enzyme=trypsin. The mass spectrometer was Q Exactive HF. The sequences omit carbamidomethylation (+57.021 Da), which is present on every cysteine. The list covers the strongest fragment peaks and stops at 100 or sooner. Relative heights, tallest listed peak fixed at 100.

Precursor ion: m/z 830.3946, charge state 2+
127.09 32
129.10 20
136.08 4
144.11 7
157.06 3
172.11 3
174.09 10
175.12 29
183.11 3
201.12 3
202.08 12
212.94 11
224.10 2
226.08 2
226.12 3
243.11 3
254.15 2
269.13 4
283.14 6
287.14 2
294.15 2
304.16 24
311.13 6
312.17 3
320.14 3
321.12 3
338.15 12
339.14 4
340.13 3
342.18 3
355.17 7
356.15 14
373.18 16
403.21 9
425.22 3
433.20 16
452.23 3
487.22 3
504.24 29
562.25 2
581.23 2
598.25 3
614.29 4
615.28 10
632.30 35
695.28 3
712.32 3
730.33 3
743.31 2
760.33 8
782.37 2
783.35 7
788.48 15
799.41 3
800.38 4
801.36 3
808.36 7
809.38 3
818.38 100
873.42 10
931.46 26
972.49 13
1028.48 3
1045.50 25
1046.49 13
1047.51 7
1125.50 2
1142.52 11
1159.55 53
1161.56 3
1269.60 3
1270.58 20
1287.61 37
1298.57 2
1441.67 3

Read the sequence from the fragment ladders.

At charge 2+, a precursor m/z of 830.3946 gives a neutral mass of 1658.775 Da.

From the C-terminus, the y series, with water plus one proton (19.018) as its origin:
y1 175.12: +156.10 = R
y2 304.16: +129.04 = E
y3 433.20: +129.04 = E
y4 504.24: +71.04 = A
y5 632.30: +128.06 = Q
y6 818.38: +186.08 = W
y7 931.46: +113.08 = L/I
y8 1045.50: +114.04 = N
y9 1159.55: +114.05 = N
y10 1287.61: +128.06 = Q
Mass difference, last y ion to MH+: 372.17 = a gap consistent with W + W

b series, read from the N-terminus, beginning at a proton (1.007):
b2 202.08: +201.07 = perhaps N + S (order unknown)
b3 373.18: +171.10 = K(+43.01)
b5 615.28: +242.10 = perhaps N + Q (order unknown)
b 1028.48: +413.20 = a gap, not read here

Sequence with mass gaps: (201.07 Da)K[Carbamyl]QNNLWQAEER. L is written for L/I.

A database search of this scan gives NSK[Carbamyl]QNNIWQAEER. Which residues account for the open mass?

The gap of 201.07 is NS, calculated 201.075.
Total: 1658.776 Da calculated, 1658.775 Da from the precursor.

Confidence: high, 90%
Ion assignments:
175.12	y1
304.16	y2
433.20	y3
504.24	y4
632.30	y5
818.38	y6
931.46	y7
1045.50	y8
1159.55	y9
1287.61	y10
202.08	b2
373.18	b3
615.28	b5
1028.48	b8
614.29	b10^2+
287.14	y2-NH3
487.22	y4-NH3
801.36	y6-NH3
1142.52	y9-NH3
1269.60	y10-H2O
1270.58	y10-NH3
1441.67	y11-NH3
355.17	b3-H2O
356.15	b3-NH3
598.25	b5-NH3
174.09	a2
243.11	QN internal
342.18	NNI internal